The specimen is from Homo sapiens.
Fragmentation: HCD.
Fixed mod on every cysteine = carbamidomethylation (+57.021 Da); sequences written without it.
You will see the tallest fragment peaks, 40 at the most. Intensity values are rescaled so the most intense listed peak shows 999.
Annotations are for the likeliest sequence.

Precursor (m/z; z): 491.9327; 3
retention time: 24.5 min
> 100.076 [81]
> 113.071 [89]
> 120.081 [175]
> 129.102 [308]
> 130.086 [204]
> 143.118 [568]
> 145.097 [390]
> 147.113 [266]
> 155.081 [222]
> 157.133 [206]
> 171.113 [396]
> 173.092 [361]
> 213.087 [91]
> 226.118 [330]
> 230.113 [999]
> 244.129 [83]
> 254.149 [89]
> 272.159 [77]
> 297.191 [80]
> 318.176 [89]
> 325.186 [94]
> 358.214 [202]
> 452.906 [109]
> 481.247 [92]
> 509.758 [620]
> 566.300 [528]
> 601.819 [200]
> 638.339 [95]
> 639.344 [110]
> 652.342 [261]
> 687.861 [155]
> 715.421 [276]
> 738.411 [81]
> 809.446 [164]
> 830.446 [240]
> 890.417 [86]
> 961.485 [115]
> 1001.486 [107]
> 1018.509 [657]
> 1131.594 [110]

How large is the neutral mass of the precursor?
1472.776 Da, from (m/z − 1.00728) × 3.

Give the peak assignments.
y1	147.113
y3	318.176
y6	715.421
y6 2+	358.214
y7	830.446
y8	961.485
y8 2+	481.247
y9	1018.509
y9 2+	509.758
y10	1131.594
y10 2+	566.300
y11 2+	601.819
y12 2+	652.342
y13 2+	687.861
b2	171.113
b3	272.159
y1-H2O	129.102
y1-NH3	130.086
y2-NH3	244.129
y9-NH3	1001.486
b3-H2O	254.149
b4-H2O	325.186
a2	143.118
int AT-CO	145.097
int AT-H2O	155.081
int AT	173.092

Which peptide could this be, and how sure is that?
VATAIGMDQRIGNK
How sure: almost certain
Competing matches: none

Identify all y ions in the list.
y1, y3, y6, y7, y8, y9, y10, y11, y12 and y13.

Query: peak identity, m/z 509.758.
At m/z 509.758 the ion is y9 2+, which denotes the last 9 residues (GMDQRIGNK), charge 2+.

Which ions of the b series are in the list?
b2 and b3.